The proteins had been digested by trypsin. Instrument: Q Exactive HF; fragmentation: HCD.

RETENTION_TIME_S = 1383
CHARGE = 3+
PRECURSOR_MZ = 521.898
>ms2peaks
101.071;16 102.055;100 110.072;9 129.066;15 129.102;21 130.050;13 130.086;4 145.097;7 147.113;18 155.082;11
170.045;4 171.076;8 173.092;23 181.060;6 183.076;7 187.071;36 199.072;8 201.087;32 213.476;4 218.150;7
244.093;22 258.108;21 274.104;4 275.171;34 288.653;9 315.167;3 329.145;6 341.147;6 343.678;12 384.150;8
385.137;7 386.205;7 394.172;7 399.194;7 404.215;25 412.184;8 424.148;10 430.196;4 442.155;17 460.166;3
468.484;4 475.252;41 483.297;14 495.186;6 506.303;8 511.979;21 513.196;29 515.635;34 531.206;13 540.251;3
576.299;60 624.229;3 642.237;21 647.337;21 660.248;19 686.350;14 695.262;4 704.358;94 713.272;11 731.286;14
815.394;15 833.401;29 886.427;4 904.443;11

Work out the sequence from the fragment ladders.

Precursor m/z = 521.898, charge = 3+, neutral mass = 1562.672 Da.

y series, C-terminal residue first, counted from water plus a proton (19.018):
y1 147.113: +128.095 = K
y2 218.150: +71.037 = A
y3 275.171: +57.021 = G
y4 404.215: +129.044 = E
y5 475.252: +71.037 = A
y6 576.299: +101.047 = T
y7 647.337: +71.038 = A
y8 704.358: +57.021 = G
y9 833.401: +129.043 = E
y10 904.443: +71.042 = A
Last y ion to MH+: 659.24 = a stretch of undetermined residues

b ions: N-terminus first, starting mass one proton (1.007):
b ion 274.104: +273.097 = a gap that fits S + W (order open)
b ion 460.166: +186.062 = a gap that fits W, or A + D, or E + G (order open)
b ion 531.206: +71.040 = A
b ion 660.248: +129.042 = E
b ion 731.286: +71.038 = A

Result: [273.097][186.062]AEAEGATAEGAK, incomplete where a mass is shown.

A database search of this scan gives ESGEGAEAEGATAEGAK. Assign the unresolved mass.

Gap 273.097 -> ESG (273.096)
Gap 186.062 -> EG (186.064)
The peptide's calculated mass is 1562.670 Da.

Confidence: 0.99
Labelled peaks:
int GA-CO	101.071
a1	102.055
int GA	129.066
y1-H2O	129.102
y1-NH3	130.086
int AT-CO	145.097
y1	147.113
int AT-H2O	155.082
int AT	173.092
int AE-H2O	183.076
int GE	187.071
b2-H2O	199.072
int AE	201.087
y2	218.150
int GEG	244.093
int EGA	258.108
b3	274.104
y3	275.171
y6++	288.653
y7-H2O++	315.167
int GAEA	329.145
y8-H2O++	343.678
b4-H2O	385.137
y4-H2O	386.205
y4	404.215
b5-H2O	442.155
b5	460.166
y5	475.252
b6-H2O	513.196
b6	531.206
y6	576.299
b7-H2O	642.237
y7	647.337
b7	660.248
y8-H2O	686.350
y8	704.358
b8-H2O	713.272
b8	731.286
y9-H2O	815.394
y9	833.401
y10-H2O	886.427
y10	904.443